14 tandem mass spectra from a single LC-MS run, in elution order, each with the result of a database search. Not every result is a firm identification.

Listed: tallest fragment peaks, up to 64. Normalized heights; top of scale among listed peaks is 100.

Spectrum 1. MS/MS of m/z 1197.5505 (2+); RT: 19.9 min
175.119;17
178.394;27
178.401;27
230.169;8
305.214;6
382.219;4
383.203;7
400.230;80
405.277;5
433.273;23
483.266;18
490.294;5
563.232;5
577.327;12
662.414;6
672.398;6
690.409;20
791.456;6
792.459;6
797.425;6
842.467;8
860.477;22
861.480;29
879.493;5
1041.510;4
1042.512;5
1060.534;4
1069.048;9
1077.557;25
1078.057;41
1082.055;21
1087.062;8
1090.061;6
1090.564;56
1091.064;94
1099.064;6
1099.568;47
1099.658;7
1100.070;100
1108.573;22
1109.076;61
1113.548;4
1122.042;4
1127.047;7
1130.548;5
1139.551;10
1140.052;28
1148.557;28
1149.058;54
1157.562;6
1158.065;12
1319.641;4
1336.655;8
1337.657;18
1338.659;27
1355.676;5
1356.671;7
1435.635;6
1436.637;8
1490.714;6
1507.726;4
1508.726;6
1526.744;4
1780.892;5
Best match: [TMTpro]-QGSITS[Phospho]PQANEQSVT[Phospho]PQR via the M+2 peak
Confidence: almost certain, 98%
Calculated mass: 2391.0793 Da
Share of listed intensity explained: 29%
Source protein: Serine/arginine repetitive matrix protein 2 (SRRM2, Q9UQ35)
Position in protein: 852-869
Species: Homo sapiens
Precursor neutral mass: 2393.086 Da (M+2 peak)
Ion assignments: 400.230 y3; 861.480 b6-H3PO4 iso1; 1338.659 y12-H3PO4 iso2; 433.273 b1; 860.477 b6-H3PO4; 690.409 b4; 1337.657 y12-H3PO4 iso1; 483.266 y4-H3PO4; 175.119 y1; 577.327 b3; 1336.655 y12-H3PO4; 383.203 y3-NH3; 305.214 tag ion; 792.459 b5 iso1; 791.456 b5; 672.398 b4-H2O; 662.414 a4; 797.425 y7-H3PO4; 405.277 a1; 490.294 b2; 563.232 y4-H2O; 382.219 y3-H2O

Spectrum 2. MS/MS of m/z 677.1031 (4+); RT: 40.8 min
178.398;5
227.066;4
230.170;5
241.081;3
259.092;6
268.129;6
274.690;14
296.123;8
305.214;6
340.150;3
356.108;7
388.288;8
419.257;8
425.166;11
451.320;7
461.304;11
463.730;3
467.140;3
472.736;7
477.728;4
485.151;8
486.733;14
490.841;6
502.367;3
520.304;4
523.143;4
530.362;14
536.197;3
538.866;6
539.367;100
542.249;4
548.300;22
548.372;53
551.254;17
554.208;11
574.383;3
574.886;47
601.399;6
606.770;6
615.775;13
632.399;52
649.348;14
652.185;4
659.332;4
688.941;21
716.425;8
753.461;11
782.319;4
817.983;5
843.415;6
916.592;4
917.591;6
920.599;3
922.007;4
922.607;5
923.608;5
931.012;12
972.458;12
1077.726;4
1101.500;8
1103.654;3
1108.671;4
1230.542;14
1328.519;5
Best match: [TMTpro]-NEEPS[Phospho]EEEIDAPK[TMTpro]PK[TMTpro] via the M+1 peak
Confidence: almost certain, 99%
Calculated mass: 2703.3826 Da
Share of listed intensity explained: 68%
Source protein: Nucleolar RNA helicase 2 (DDX21, Q9NR30)
Position in protein: 117-131
Species: Homo sapiens
Precursor neutral mass: 2704.383 Da (M+1 peak)
Ion assignments: 539.367 y4^2+; 548.372 y2; 632.399 y6^2+; 574.886 y5^2+; 548.300 b2; 688.941 y7^2+; 1230.542 b8-H3PO4; 649.348 a3; 530.362 y2-H2O; 274.690 y2^2+; 972.458 b6-H3PO4; 753.461 y8^2+; 716.425 internal DAPK[TMTpro]; 1101.500 b7-H3PO4; 419.257 b1; 451.320 y1; 259.092 internal EE; 601.399 internal APK[TMTpro]; 490.841 y3^2+; 843.415 b5-H3PO4; 305.214 tag ion; 1328.519 b8; 817.983 y9^2+; 523.143 internal EEPS[Phospho]; 652.185 internal PS[Phospho]EEE; 1077.726 y4; 659.332 b3-H2O; 520.304 a2; 241.081 internal EE-H2O

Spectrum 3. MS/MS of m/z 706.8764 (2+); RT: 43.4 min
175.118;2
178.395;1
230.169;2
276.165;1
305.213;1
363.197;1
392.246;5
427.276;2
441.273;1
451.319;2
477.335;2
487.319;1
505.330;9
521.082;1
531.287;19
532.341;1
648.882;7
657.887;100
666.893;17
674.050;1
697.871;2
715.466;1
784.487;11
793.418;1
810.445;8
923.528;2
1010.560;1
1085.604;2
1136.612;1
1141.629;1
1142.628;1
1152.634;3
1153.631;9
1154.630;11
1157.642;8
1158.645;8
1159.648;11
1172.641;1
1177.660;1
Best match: [TMTpro]-SLPLS[Phospho]PASTR
Confidence: almost certain, 99%
Calculated mass: 1411.7397 Da
Share of listed intensity explained: 63%
Source protein: Nuclear factor NF-kappa-B p105 subunit (NFKB1, P19838)
Position in protein: 903-912
Species: Homo sapiens
Precursor neutral mass: 1411.738 Da
Ion assignments: 657.887 p-H3PO4^2+; 531.287 y5; 784.487 b5-H3PO4; 505.330 b2; 810.445 y8-H3PO4; 392.246 b1; 175.118 y1; 923.528 y9-H3PO4; 697.871 p-H2O^2+; 477.335 a2; 715.466 b4; 487.319 b2-H2O; 363.197 y3; 305.213 tag ion; 276.165 y2

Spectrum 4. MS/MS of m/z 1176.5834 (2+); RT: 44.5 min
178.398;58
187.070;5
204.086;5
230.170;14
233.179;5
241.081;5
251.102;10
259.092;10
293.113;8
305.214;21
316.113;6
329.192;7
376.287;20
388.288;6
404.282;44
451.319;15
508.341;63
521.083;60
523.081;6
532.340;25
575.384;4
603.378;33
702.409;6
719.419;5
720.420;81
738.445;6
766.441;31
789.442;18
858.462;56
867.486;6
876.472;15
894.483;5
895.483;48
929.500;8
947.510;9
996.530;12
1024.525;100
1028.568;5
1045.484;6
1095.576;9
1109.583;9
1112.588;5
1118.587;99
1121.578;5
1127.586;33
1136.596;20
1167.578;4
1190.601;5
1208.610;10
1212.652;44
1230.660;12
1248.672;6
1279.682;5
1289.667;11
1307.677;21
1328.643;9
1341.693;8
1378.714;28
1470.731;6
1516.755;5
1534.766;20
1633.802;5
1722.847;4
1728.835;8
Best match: [TMTpro]-VQAYEEPSVASS[Phospho]PN[Deamidated]GK[TMTpro]
Confidence: highly likely, 90%
Calculated mass: 2351.1543 Da
Share of listed intensity explained: 61%
Source protein: Ribonucleases P/MRP protein subunit POP1 (POP1, Q99575)
Position in protein: 719-734
Species: Homo sapiens
Precursor neutral mass: 2351.152 Da
Ion assignments: 1024.525 b6; 720.420 y4; 508.341 y2; 895.483 b5; 404.282 b1; 1127.586 p-H3PO4^2+; 603.378 b3; 766.441 b4; 1378.714 b10; 532.340 b2; 1307.677 b9; 305.214 tag ion; 1534.766 b12-H3PO4; 376.287 a1; 789.442 y5-H3PO4; 876.472 y6-H3PO4; 451.319 y1; 1230.660 y10-H3PO4; 996.530 a6; 1289.667 b9-H2O; 1208.610 b8; 259.092 internal EE; 947.510 y7-H3PO4; 1328.643 y10; 293.113 internal YE; 867.486 a5; 738.445 a4; 702.409 y4-H2O; 1045.484 y7; 1190.601 b8-H2O; 1121.578 b7; 1279.682 a9; 241.081 internal EE-H2O; 1722.847 y14-H3PO4; 1167.578 p-H2O^2+; 575.384 a3

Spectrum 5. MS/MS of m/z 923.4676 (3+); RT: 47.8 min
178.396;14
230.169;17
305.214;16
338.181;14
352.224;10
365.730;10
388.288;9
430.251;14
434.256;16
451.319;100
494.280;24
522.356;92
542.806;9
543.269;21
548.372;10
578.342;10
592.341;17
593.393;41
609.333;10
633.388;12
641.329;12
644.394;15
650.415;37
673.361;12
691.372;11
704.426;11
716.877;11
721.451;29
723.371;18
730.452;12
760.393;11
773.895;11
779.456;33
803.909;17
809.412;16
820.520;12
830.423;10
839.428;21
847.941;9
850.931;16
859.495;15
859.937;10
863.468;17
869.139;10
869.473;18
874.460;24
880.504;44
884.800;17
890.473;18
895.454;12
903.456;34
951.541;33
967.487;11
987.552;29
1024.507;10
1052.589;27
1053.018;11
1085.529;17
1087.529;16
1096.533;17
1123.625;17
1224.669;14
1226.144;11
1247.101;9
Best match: [TMTpro]-RSLS[Phospho]EQPVM[Oxidation]DTATATEQAK[TMTpro] via the M+1 peak
Confidence: more likely than not, 75%
Lower-ranked matches: [TMTpro]-RS[Phospho]LSEQPVM[Oxidation]DTATATEQAK[TMTpro] via the M+1 peak - less likely, 25%
Source protein: Negative elongation factor E (NELFE, P18615)
Position in protein: 48-66
Species: Homo sapiens
Precursor neutral mass: 2767.381 Da (M+1 peak)
Ion assignments, taking the likeliest candidate: 451.319 y1; 522.356 y2; 880.504 y5; 650.415 y3; 779.456 y4; 951.541 y6; 987.552 b6-H3PO4; 1052.589 y7; 494.280 b6-H3PO4^2+; 543.269 b6^2+; 723.371 b10-H3PO4^2+; 890.473 p-H3PO4^3+; 1085.529 b6; 592.341 b8-H3PO4^2+; 1123.625 y8; 305.214 tag ion; 809.412 b12-H3PO4^2+; 859.495 b5-H3PO4; 430.251 b5-H3PO4^2+; 1224.669 y9; 730.452 b4-H3PO4; 895.454 b14-H3PO4^2+; 641.329 b8^2+; 633.388 y3-NH3; 773.895 b11-H3PO4^2+; 859.937 b13-H3PO4^2+; 365.730 b4-H3PO4^2+; 542.806 b7-H3PO4^2+

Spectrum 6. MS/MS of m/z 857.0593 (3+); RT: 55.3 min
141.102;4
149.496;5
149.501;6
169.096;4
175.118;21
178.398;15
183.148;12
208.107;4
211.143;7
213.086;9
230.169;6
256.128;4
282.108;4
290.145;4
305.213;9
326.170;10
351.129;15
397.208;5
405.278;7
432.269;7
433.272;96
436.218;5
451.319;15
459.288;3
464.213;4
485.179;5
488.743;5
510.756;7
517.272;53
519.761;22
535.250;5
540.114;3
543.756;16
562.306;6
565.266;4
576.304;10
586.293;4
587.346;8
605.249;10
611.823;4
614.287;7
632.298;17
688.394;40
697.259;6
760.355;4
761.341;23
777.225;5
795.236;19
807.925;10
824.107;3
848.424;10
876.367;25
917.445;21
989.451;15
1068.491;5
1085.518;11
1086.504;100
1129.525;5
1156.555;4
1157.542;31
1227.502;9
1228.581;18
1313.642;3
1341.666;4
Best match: [TMTpro]-QPGTC[Carbamidomethyl]S[Phospho]PDLAAPLDEN[Deamidated]GAVDR via the M+1 peak
Confidence: highly likely, 90%
Calculated mass: 2567.1536 Da
Share of listed intensity explained: 72%
Source protein: Zinc finger protein 217 (ZNF217, O75362)
Position in protein: 416-436
Species: Homo sapiens
Precursor neutral mass: 2568.156 Da (M+1 peak)
Ion assignments: 1086.504 y10; 433.272 b1; 517.272 y5; 688.394 b4; 1157.542 y11; 876.367 y8; 761.341 y7; 917.445 b6-H3PO4; 175.118 y1; 1228.581 y12; 632.298 y6; 543.756 y10^2+; 989.451 y9; 183.148 internal PL-CO; 326.170 internal PDL; 848.424 b5; 305.213 tag ion; 1227.502 b8; 213.086 internal PD; 587.346 b3; 405.278 a1; 211.143 internal PL; 614.287 y6-H2O; 1129.525 b8-H3PO4; 1068.491 y10-H2O; 397.208 internal PDLA; 256.128 internal PGT; 290.145 y2; 1341.666 y13; 141.102 internal AP-CO; 169.096 internal AP; 1313.642 b10-H3PO4; 540.114 internal C[Carbamidomethyl]S[Phospho]PD

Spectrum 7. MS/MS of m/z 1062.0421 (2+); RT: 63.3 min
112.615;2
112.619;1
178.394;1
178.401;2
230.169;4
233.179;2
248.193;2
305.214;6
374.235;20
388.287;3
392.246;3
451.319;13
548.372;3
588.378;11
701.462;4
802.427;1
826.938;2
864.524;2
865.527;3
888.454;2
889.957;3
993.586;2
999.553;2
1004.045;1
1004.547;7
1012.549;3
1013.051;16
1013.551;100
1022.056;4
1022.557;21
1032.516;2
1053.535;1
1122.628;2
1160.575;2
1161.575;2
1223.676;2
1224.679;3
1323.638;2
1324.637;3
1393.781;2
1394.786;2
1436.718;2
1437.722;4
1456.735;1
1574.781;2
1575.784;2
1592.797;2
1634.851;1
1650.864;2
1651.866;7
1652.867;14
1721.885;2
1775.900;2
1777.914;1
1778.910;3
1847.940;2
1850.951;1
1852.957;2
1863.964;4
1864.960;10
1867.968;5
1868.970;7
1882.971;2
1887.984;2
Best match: [TMTpro]-S[Phospho]PC[Carbamidomethyl]GLTEQ[Deamidated]YLHK[TMTpro] via the M+1 peak
Confidence: more likely than not, 75%
Precursor neutral mass: 2122.070 Da (M+1 peak)
Ion assignments: 1013.051 p-H3PO4^2+ iso1; 1652.867 y11 iso2; 451.319 y1; 588.378 y2; 1651.866 y11 iso1; 701.462 y3; 1437.722 b10-H3PO4 iso1; 865.527 y4 iso1; 1012.549 p-H3PO4^2+; 1324.637 b9-H3PO4 iso1; 1224.679 y7 iso1; 1650.864 y11; 1223.676 y7; 1161.575 b8-H3PO4 iso1; 864.524 y4; 1436.718 b10-H3PO4; 993.586 y5; 1394.786 y9 iso1; 1122.628 y6; 1160.575 b8-H3PO4; 1393.781 y9; 1323.638 b9-H3PO4

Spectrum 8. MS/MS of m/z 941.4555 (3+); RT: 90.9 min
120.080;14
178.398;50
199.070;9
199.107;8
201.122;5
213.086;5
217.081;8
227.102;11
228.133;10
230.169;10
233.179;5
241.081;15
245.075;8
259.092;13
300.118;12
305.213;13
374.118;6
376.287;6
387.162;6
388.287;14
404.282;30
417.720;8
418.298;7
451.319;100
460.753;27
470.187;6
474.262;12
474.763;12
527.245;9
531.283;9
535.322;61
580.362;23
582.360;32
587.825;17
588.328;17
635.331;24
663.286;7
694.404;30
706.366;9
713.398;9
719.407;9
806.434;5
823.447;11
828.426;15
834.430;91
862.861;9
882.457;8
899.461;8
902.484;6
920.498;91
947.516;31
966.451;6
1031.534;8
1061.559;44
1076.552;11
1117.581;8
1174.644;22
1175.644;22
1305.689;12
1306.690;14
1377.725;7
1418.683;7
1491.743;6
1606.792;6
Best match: [TMTpro]-VMPSDLNLMADNS[Phospho]QPENEK[TMTpro] via the M+2 peak
Confidence: almost certain, 98%
Calculated mass: 2819.3368 Da
Share of listed intensity explained: 64%
Source protein: Forkhead box protein K2 (FOXK2, Q01167)
Position in protein: 227-245
Species: Homo sapiens
Precursor neutral mass: 2821.345 Da (M+2 peak)
Ion assignments: 451.319 y1; 834.430 b5; 920.498 y5; 535.322 b2; 1061.559 b7; 947.516 b6; 694.404 y3; 404.282 b1; 460.753 y5^2+; 580.362 y2; 1175.644 b8 iso1; 1174.644 b8; 1306.690 b9 iso1; 305.213 tag ion; 1305.689 b9; 300.118 internal PSD; 823.447 y4; 227.102 internal PE; 228.133 internal LN; 527.245 internal PSDLN; 719.407 b4; 199.107 internal PE-CO; 1117.581 y7-H3PO4; 1031.534 y6-NH3; 1491.743 b11; 470.187 internal PENE; 902.484 y5-H2O; 376.287 a1; 806.434 a5

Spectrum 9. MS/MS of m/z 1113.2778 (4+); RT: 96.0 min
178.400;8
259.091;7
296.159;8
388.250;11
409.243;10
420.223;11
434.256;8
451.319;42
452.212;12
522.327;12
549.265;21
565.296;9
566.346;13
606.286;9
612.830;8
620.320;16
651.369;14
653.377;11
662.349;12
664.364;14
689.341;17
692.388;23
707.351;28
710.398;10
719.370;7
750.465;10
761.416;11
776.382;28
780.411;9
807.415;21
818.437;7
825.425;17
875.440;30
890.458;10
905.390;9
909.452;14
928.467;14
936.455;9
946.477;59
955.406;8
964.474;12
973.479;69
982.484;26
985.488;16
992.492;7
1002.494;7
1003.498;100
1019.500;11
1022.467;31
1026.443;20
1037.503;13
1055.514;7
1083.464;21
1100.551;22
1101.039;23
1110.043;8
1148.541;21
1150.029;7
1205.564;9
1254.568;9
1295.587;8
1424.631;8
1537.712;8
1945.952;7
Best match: [TMTpro]-EGESPAAGPPPQELVEEEPSAPPTLLEEET[Phospho]EDGSDK[TMTpro] via the M+1 peak
Confidence: more likely than not, 65%
Lower-ranked matches: [TMTpro]-EGESPAAGPPPQELVEEEPSAPPTLLEEETEDGS[Phospho]DK[TMTpro] via the M+1 peak - less likely, 35%
Source protein: Proline-, glutamic acid- and leucine-rich protein 1 (PELP1, Q8IZL8)
Position in protein: 1040-1075
Species: Homo sapiens
Precursor neutral mass: 4449.082 Da (M+1 peak)
Ion assignments, taking the likeliest candidate: 1003.498 b8; 973.479 y15-H3PO4^2+; 946.477 b7; 451.319 y1; 1022.467 y15^2+; 875.440 b6; 707.351 b4; 692.388 y4-H2O; 1101.039 y18-H3PO4^2+; 1100.551 b9; 807.415 y5-H2O; 549.265 internal PPPQE; 825.425 y5; 689.341 b4-H2O; 620.320 b3; 985.488 b8-H2O; 651.369 internal PPTLLE; 928.467 b7-H2O; 664.364 internal PPQELV; 566.346 y2; 1037.503 y7-H3PO4; 522.327 internal PPTLL; 662.349 internal PPPQEL; 452.212 internal PPQE; 653.377 y3; 420.223 internal PPPQ; 409.243 internal PPTL; 710.398 y4; 936.455 y6-H2O; 565.296 internal PPQEL; 1295.587 y9-H3PO4; 1424.631 y10-H3PO4; 296.159 internal PPT; 1537.712 y11-H3PO4; 434.256 b1; 259.091 internal EE; 1150.029 y18^2+; 1945.952 y15-H3PO4

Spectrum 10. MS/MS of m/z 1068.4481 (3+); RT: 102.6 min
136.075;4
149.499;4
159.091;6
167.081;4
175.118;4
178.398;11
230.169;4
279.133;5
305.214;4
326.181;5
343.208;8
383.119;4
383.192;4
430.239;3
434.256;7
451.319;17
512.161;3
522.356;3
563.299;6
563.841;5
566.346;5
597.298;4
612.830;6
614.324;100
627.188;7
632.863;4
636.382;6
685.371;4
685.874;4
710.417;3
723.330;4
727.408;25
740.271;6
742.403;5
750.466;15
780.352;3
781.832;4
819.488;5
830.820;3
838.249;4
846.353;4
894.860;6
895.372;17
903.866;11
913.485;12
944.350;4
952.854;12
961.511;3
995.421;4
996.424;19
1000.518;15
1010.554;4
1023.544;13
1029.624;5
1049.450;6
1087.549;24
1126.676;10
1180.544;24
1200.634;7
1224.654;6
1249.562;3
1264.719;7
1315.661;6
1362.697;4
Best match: [TMTpro]-EEC[Carbamidomethyl]GDTALS[Phospho]S[Phospho]DEEDLSSWLPSSPAR via the M+1 peak
Confidence: almost certain, 99%
Calculated mass: 3201.3059 Da
Share of listed intensity explained: 56%
Source protein: Nuclear factor related to kappa-B-binding protein (NFRKB, Q6P4R8)
Position in protein: 201-225
Species: Homo sapiens
Precursor neutral mass: 3202.322 Da (M+1 peak)
Ion assignments: 614.324 y6; 727.408 y7; 1180.544 b8; 1087.549 y10; 996.424 b6; 895.372 b5; 1000.518 y9; 913.485 y8; 343.208 y3; 434.256 b1; 1200.634 y11; 159.091 imm. W; 1049.450 b7-H2O; 1315.661 y12; 563.299 b2; 326.181 y3-NH3; 597.298 y6-NH3; 723.330 b3; 175.118 y1; 305.214 tag ion; 430.239 y4; 1249.562 b9-H3PO4; 780.352 b4

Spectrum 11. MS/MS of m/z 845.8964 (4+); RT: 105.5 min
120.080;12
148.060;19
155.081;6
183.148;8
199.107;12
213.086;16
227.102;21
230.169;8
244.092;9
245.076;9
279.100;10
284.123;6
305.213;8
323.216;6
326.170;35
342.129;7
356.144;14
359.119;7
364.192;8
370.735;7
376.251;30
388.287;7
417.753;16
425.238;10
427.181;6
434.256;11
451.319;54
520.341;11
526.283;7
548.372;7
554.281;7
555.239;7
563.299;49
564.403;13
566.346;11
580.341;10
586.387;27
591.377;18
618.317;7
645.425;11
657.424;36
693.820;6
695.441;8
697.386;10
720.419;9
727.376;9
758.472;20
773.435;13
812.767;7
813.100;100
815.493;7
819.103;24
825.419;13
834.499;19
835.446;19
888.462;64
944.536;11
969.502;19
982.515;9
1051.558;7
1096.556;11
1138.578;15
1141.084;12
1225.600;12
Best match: [TMTpro]-APLATGEDDDDEVPDLVENFDEAS[Phospho]K[TMTpro] via the M+1 peak
Confidence: almost certain, 99%
Calculated mass: 3378.5525 Da
Share of listed intensity explained: 36%
Source protein: Transcription factor BTF3 (BTF3, P20290)
Position in protein: 178-202
Species: Homo sapiens
Precursor neutral mass: 3379.556 Da (M+1 peak)
Ion assignments: 451.319 y1; 657.424 b4; 326.170 internal EVP; 376.251 b1; 586.387 b3; 758.472 b5; 835.446 y5-H3PO4; 591.377 y3-H3PO4; 825.419 y12-H3PO4^2+; 120.080 imm. F; 1225.600 y8-H3PO4; 944.536 b7; 1096.556 y7-H3PO4; 520.341 y2-H3PO4; 425.238 internal VPDL; 720.419 y4-H3PO4; 982.515 y6-H3PO4; 305.213 tag ion; 618.317 y2; 554.281 internal PDLVE; 815.493 b6

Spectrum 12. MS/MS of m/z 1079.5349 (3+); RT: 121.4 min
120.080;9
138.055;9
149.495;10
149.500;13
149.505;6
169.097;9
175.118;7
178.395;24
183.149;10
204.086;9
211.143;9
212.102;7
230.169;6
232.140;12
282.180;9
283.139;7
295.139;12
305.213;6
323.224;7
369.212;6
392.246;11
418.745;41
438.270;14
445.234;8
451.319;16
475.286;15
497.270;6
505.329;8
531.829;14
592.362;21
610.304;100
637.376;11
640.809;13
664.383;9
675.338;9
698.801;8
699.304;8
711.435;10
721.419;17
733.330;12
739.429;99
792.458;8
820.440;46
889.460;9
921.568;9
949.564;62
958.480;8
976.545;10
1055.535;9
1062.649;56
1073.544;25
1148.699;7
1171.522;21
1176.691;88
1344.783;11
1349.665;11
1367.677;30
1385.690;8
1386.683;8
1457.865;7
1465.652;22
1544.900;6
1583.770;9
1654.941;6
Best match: [TMTpro]-SLSFPILNPALSQPS[Phospho]QPSS[Phospho]PLPGSHGR via the M+1 peak
Confidence: highly likely, 95%
Calculated mass: 3234.5800 Da
Share of listed intensity explained: 67%
Source protein: RING finger protein 214 (RNF214, Q8ND24)
Position in protein: 483-509
Species: Homo sapiens
Precursor neutral mass: 3235.583 Da (M+1 peak)
Ion assignments: 610.304 y6; 739.429 b4; 1176.691 b8; 949.564 b6; 1062.649 b7; 820.440 y8; 1465.652 y14-H3PO4; 592.362 b3; 1171.522 y11; 721.419 b4-H2O; 438.270 internal PILN; 733.330 y14-H3PO4^2+; 232.140 y2; 392.246 b1; 1344.783 b10; 711.435 a4; 183.149 internal PI-CO; 169.097 internal PA; 120.080 imm. F; 889.460 y9-H3PO4; 921.568 a6; 282.180 internal PAL; 211.143 internal PI; 505.329 b2; 445.234 y9-H3PO4^2+; 1457.865 b11; 283.139 internal NPA; 175.118 y1; 1148.699 a8; 212.102 internal NP; 1544.900 b12; 1654.941 b13-H2O; 497.270 internal PALSQ; 369.212 internal PALS; 305.213 tag ion

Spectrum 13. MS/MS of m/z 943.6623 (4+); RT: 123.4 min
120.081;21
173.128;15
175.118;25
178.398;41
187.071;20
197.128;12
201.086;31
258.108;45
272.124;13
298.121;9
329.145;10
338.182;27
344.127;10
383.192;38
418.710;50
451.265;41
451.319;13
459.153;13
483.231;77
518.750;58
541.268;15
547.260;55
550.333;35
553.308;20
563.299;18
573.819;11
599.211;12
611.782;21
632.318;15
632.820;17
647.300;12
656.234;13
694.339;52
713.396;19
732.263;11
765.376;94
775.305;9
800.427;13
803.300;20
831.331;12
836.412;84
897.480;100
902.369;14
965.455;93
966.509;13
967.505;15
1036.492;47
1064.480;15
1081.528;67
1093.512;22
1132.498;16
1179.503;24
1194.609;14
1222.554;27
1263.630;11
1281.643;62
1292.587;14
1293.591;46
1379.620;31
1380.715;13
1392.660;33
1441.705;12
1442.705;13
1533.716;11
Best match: [TMTpro]-EEMAAEAGEAVAS[Phospho]PMDDGFVSLDS[Phospho]PSYVLYR via the M+1 peak
Confidence: almost certain, 99%
Calculated mass: 3769.6142 Da
Share of listed intensity explained: 66%
Source protein: Protein farnesyltransferase/geranylgeranyltransferase type-1 subunit alpha (FNTA, P49354)
Position in protein: 37-67
Species: Homo sapiens
Precursor neutral mass: 3770.620 Da (M+1 peak)
Ion assignments: 897.480 y7; 765.376 b4; 965.455 b6; 836.412 b5; 1081.528 y9-H3PO4; 1281.643 y11-H3PO4; 694.339 b3; 1036.492 b7; 1293.591 b10; 258.108 internal EAG; 451.265 y3; 550.333 y4; 1392.660 b11; 201.086 internal AE; 1379.620 y11; 1222.554 b9; 338.182 y2; 175.118 y1; 1179.503 y9; 1093.512 b8; 120.081 imm. F; 187.071 internal GE; 713.396 y5; 563.299 b2; 1064.480 y8; 967.505 y8-H3PO4 iso1; 541.268 y9-H3PO4^2+; 1292.587 y10; 1194.609 y10-H3PO4; 966.509 y8-H3PO4; 800.427 y6; 459.153 internal PMDD; 1380.715 y12-H3PO4; 272.124 internal AAE; 329.145 internal AEAG; 344.127 internal PMD

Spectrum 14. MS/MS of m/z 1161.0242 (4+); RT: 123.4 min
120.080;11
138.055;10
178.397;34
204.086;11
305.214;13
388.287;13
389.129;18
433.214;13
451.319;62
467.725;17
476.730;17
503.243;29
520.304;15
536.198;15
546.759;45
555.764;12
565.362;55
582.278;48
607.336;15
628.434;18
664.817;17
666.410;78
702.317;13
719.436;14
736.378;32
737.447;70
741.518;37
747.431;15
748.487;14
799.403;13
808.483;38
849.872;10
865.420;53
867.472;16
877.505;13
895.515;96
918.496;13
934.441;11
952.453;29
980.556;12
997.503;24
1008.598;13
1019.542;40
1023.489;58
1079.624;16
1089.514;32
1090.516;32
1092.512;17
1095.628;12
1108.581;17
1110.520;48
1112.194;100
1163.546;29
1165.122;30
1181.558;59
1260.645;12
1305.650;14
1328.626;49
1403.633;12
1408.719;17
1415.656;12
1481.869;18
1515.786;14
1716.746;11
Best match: [TMTpro]-SQSEESASAFSADDLMS[Phospho]IDLAEQMANDSDDSISAATNK[TMTpro] via the M+1 peak
Confidence: about even, 50%
Lower-ranked matches: [TMTpro]-SQSEESASAFSADDLMSIDLAEQMANDS[Phospho]DDSISAATNK[TMTpro] via the M+1 peak - about even, 40%
Source protein: Double-strand break repair protein MRE11 (MRE11, P49959)
Position in protein: 531-568
Species: Homo sapiens
Precursor neutral mass: 4640.068 Da (M+1 peak)
Ion assignments, taking the likeliest candidate: 895.515 y6; 666.410 y3; 737.447 y4; 451.319 y1; 1181.558 b9; 1023.489 b7; 565.362 y2; 865.420 b5; 1328.626 b10; 1110.520 b8; 808.483 y5; 736.378 b4; 1163.546 b9-H2O; 952.453 b6; 389.129 internal SADD; 1092.512 b8-H2O; 520.304 b2; 607.336 b3; 719.436 y4-H2O; 1008.598 y7; 305.214 tag ion; 877.505 y6-H2O; 1095.628 y8; 1415.656 b11; 1716.746 b14; 120.080 imm. F; 934.441 b6-H2O

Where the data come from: Taxon: Homo sapiens. The sample: extract: phosphopeptide enrichment (Fe-NTA). Proteins were subjected to digestion with trypsin. Fragment spectra were generated by HCD and measured on Orbitrap Fusion Lumos.